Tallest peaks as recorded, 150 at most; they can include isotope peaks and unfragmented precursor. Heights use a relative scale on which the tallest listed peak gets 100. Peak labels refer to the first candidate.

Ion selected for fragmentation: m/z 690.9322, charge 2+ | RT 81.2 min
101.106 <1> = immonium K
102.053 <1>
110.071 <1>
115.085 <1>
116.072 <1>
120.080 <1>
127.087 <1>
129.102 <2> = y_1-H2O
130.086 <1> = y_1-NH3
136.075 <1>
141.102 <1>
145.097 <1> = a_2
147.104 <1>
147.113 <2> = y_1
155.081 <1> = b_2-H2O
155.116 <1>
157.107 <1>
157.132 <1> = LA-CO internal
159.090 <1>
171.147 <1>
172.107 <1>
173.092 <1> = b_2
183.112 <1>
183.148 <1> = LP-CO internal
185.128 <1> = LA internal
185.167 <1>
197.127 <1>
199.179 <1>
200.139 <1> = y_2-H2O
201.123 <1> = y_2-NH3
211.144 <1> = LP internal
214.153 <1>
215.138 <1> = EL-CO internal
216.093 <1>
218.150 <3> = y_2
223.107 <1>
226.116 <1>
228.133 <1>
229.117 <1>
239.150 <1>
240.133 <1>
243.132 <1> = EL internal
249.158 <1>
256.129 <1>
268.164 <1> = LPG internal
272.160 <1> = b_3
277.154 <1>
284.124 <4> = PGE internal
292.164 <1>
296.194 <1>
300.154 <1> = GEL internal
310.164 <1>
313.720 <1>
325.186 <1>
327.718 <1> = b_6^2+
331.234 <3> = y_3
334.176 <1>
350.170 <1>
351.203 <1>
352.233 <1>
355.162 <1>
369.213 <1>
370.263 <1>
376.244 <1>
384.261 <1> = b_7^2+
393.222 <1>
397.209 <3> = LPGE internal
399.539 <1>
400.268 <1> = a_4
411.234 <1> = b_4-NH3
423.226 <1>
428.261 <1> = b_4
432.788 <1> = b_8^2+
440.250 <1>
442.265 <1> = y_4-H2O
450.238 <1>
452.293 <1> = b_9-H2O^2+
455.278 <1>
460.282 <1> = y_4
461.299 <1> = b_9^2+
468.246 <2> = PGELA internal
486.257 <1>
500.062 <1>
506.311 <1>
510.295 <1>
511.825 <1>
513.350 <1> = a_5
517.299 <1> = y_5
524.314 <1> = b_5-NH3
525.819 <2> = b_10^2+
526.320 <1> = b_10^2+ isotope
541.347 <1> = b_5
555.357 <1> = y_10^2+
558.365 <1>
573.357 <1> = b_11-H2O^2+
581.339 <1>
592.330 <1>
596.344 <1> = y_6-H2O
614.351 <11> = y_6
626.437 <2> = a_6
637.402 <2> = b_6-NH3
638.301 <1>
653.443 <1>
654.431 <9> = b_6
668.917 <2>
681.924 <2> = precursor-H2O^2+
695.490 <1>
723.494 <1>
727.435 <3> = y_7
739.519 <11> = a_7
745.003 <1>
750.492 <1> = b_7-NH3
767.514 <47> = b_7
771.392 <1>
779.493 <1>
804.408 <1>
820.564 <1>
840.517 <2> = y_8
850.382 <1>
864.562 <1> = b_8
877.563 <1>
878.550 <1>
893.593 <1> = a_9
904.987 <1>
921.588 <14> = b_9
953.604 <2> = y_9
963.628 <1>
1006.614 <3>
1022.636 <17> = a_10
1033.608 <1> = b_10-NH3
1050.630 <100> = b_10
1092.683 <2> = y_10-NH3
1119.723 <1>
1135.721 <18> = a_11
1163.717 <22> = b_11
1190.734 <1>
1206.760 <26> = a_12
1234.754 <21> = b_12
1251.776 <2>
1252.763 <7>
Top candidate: TAVRLLLPGELAK, 99%
Mods: none | Elemental formula: C63H113N17O17 | Monoisotopic mass: 1379.8500 Da | Error: -0.1 ppm | Bond coverage: 11 of 12 | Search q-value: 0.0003 | Residues whose order the peaks leave open: T1-A2

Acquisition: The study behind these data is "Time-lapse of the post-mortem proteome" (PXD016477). The sample derives from Mus musculus. Digest: trypsin. Instrument of acquisition: Q Exactive.